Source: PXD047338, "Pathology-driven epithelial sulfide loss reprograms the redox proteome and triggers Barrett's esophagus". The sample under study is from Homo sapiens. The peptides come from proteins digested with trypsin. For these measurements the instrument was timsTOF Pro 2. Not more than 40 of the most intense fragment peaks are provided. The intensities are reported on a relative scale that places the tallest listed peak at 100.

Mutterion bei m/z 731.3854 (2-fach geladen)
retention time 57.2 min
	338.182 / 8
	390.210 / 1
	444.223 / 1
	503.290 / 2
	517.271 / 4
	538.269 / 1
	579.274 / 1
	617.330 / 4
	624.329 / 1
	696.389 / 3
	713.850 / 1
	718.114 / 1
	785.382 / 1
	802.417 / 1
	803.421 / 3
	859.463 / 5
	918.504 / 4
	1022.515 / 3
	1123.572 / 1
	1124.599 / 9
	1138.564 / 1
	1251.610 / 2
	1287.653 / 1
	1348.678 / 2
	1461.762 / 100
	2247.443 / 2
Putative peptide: ILSDDVPIRDYR (90%)
Modifications: none; Precursor error: -4.2 ppm; Intensity explained: 79%; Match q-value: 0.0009; Protein match: UV excision repair protein RAD23 homolog A (RAD23A, P54725); Position in protein: 54-65; Species: Homo sapiens; Observed mass: 1460.756 Da; Residues whose order the peaks leave open: L2-D4, V6-D10
Ion assignments:
  338.182 y2
  918.504 y7
  517.271 y8^2
  1348.678 y11
  1124.599 b10
  1287.653 b11
  802.417 y6-NH3
  1461.762 precursor